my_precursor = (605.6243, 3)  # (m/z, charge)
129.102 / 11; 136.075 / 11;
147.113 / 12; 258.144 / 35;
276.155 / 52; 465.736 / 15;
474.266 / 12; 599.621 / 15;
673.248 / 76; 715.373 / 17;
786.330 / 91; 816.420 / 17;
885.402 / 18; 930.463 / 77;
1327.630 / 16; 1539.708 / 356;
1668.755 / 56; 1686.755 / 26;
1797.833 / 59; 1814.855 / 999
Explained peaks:
147.11	y1
276.16	y2
715.37	y6
816.42	y7
930.46	y8
465.74	y8^2+
673.25	b6
786.33	b7
885.40	b8
1327.63	b12
1539.71	b14
1668.76	b15
129.10	y1-H2O
258.14	y2-H2O
599.62	precursor-H2O^3+
1814.86	precursor
Match: M[Oxidation]LD[Dehydrated]AEDIVNTARPDEK
Probability: 35%
Next best: M[Oxidation]LDAED[Dehydrated]IVNTARPDEK (prob. 35%); M[Oxidation]LDAE[Dehydrated]DIVNTARPDEK (prob. 20%)
Source protein: Alpha-actinin-4 (Actn4, P57780)
Protein positions: 241-256
Measured neutral mass: 1813.851 Da

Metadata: Biological source: Mus musculus. The sample: material: CD4+ effector T cells; extract: Strep-Tactin affinity purification of PD-1 complexes. The digestion used trypsin. Instrument: Orbitrap Fusion Lumos. Fragment peaks have been charge-reduced to 1+ wherever their charge could be determined.